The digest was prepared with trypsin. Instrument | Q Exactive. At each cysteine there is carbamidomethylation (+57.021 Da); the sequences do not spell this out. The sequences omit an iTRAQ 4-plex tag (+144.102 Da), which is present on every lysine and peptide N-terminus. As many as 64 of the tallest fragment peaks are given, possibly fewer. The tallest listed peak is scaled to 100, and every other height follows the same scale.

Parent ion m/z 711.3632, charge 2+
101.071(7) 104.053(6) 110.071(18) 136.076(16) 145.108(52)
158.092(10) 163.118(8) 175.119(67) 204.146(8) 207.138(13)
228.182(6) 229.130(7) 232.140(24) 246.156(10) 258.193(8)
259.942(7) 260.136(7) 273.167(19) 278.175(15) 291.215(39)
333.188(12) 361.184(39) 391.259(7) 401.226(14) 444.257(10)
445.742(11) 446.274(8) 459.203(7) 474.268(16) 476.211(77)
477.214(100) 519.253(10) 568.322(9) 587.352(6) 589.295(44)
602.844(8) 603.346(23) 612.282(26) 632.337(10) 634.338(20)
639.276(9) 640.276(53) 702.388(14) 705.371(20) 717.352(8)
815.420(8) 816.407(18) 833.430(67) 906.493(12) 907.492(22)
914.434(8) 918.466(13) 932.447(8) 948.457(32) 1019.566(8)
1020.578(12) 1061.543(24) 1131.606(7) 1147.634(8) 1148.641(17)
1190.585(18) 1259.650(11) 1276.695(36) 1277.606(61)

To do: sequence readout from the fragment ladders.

Charge 2+ and m/z 711.3632 put the neutral mass of the precursor at 1420.712 Da.

y series, C-terminal end first, starting from the mass of water plus a proton (19.018):
y1 175.119: +156.101 = R
y2 246.156: +71.037 = A
y ion 634.338: +388.182 = residues not identified by this step
y ion 705.371: +71.033 = A
y ion 833.430: +128.059 = Q
y ion 948.457: +115.027 = D
y ion 1061.543: +113.086 = L/I
y ion 1190.585: +129.042 = E
Final y -> MH+: 231.13 = S with the terminal +144.10

b ladder, starting at 1.007 for a proton, read from the N-terminus:
b1 232.140: +231.133 = S with the terminal +144.10
b2 361.184: +129.044 = E
b3 474.268: +113.084 = L/I
b4 589.295: +115.027 = D
b5 717.352: +128.057 = Q
b ion 932.447: +215.095 = a gap (could be N + T, or Q + S, in either order)

Between the cleavages of b 932.447 and y 634.338, by the precursor mass: 144.06 = a gap (could be G + S, in either order)
Between the cleavages of b 932.447 and y 246.156, by the precursor mass: 244.12 = a gap (could be F + P, or L/I + M, in either order)

Reading, N- to C-terminus: SELDQA[gap 144.06][gap 244.12]AR (unresolved stretches are given as masses). I and L are not distinguished.

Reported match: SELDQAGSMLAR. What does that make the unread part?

Gap 144.06 -> GS (144.053)
Gap 244.12 -> ML (244.125)
Peptide mass: 1420.710 Da (calculated).

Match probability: 99%
Annotated peaks: 101.071 -> immonium Q | 104.053 -> immonium M | 145.108 -> intact tag | 158.092 -> y1-17 | 175.119 -> y1 | 204.146 -> a1 | 229.130 -> y2-17 | 232.140 -> b1 | 246.156 -> y2 | 333.188 -> a2 | 361.184 -> b2 | 446.274 -> a3 | 474.268 -> b3 | 589.295 -> b4 | 634.338 -> y6 | 705.371 -> y7 | 717.352 -> b5 | 815.420 -> y8-18 | 816.407 -> y8-17 | 833.430 -> y8 | 914.434 -> b8-18 | 932.447 -> b8 | 948.457 -> y9 | 1061.543 -> y10 | 1190.585 -> y11